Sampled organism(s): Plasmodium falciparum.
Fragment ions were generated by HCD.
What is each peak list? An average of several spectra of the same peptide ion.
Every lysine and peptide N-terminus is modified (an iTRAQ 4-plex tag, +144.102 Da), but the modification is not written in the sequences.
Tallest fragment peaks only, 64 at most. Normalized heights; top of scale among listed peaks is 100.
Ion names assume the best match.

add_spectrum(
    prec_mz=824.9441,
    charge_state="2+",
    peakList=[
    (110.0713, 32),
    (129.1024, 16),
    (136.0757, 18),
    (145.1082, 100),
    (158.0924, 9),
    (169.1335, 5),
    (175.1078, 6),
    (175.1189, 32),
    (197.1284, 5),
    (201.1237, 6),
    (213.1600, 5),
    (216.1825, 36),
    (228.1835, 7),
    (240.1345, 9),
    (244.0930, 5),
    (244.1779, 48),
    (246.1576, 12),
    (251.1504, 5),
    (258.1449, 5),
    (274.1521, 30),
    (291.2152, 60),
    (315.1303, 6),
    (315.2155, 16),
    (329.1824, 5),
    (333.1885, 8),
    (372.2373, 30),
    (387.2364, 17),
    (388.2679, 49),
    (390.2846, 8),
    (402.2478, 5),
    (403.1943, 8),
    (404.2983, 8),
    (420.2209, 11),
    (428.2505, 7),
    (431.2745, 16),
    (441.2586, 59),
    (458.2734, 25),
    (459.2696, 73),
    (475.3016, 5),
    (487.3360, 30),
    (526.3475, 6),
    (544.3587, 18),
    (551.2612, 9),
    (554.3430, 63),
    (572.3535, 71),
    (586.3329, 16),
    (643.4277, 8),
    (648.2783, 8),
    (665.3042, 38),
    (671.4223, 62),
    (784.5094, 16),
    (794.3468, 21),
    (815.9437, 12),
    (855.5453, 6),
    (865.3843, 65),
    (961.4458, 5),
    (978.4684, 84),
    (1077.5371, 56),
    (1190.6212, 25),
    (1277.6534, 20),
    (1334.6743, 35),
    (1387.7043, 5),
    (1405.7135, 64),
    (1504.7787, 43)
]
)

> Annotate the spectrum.
175.1189 -> y1 +R, 333.1885 -> y3 +GT, 420.2209 -> y4 +S, 551.2612 -> y5 +M, 665.3042 -> y6 +N, 794.3468 -> y7 +E, 865.3843 -> y8 +A, 978.4684 -> y9 +I, 1077.5371 -> y10 +V, 1190.6212 -> y11 +L, 1277.6534 -> y12 +S, 1334.6743 -> y13 +G, 1405.7135 -> y14 +A, 244.1779 -> b1 +V, 315.2155 -> b2 +A, 372.2373 -> b3 +G, 459.2696 -> b4 +S, 572.3535 -> b5 +L, 671.4223 -> b6 +V, 784.5094 -> b7 +I, 855.5453 -> b8 +A, 158.0924 -> y1-NH3, 403.1943 -> y4-NH3, 648.2783 -> y6-NH3, 961.4458 -> y9-NH3, 1387.7043 -> y14-H2O, 441.2586 -> b4-H2O, 554.3430 -> b5-H2O, 216.1825 -> a1, 431.2745 -> a4, 544.3587 -> a5, 643.4277 -> a6, 815.9437 -> precursor-H2O++, 201.1237 -> int(SL), 213.1600 -> int(LV), 240.1345 -> int(GSL-H2O), 244.0930 -> int(EN), 258.1449 -> int(GSL), 315.1303 -> int(AEN), 329.1824 -> int(AGSL), 145.1082 -> whole tag

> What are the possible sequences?
VAGSLVIAENMSGTR
Reliability: 0.99
Alternative assignments: none close

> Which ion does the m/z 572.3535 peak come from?
Assignment for m/z 572.3535: b5, i.e. the first 5 residues (VAGSL), charge 1+.

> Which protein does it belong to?
V-type proton ATPase catalytic subunit A (vapA, Q76NM6), residues 17 to 31.